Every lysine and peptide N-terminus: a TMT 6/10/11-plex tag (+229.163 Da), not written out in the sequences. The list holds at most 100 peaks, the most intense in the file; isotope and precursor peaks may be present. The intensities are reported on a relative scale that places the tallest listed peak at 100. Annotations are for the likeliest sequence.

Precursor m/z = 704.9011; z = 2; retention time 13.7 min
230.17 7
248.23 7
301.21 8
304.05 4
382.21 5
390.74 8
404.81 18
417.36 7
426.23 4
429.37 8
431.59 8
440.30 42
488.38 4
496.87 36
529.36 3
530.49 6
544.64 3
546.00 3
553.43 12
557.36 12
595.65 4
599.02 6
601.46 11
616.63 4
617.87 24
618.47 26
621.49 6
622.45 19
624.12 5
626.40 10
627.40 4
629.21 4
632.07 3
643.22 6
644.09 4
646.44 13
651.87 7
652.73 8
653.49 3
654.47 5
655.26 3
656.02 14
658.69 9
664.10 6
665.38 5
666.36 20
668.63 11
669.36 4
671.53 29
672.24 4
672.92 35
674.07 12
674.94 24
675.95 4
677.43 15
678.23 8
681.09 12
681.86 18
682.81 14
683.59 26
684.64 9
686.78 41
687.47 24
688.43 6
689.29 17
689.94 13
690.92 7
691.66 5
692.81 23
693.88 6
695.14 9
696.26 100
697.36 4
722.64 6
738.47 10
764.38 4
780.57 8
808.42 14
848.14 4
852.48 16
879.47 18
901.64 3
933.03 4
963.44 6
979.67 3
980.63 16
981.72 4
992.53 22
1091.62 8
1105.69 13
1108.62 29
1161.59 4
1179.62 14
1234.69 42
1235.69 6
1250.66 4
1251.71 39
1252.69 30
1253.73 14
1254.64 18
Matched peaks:
304.05,y2
417.36,y3
601.46,y5
738.47,y6
852.48,y7
980.63,y8
1108.62,y9
301.21,b1
429.37,b2
557.36,b3
808.42,b5
404.81,b5²⁺
879.47,b6
440.30,b6²⁺
992.53,b7
496.87,b7²⁺
1105.69,b8
553.43,b8²⁺
1234.69,b9
617.87,b9²⁺
963.44,y8-NH3
1091.62,y9-NH3
654.47,b4-NH3
529.36,a3
696.26,prec-H2O²⁺
981.72,y8+i
1235.69,b9+i
Leading candidate: AQQNHALLER
Posterior probability: 99%
Calculated mass: 1407.7786 Da; Precursor error: +6.5 ppm; Explained intensity: 39%; Cleavages seen: 9 of 9; Source protein: DNA-directed RNA polymerase III subunit RPC5 (POLR3E, Q9NVU0)

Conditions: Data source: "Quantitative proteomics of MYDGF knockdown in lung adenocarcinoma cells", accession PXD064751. The sample derives from Homo sapiens. Proteins were digested with trypsin. Peptides were fragmented with CID and the spectra were recorded on Orbitrap Fusion Lumos. Fragment masses are of low resolution, good to about 0.5 m/z.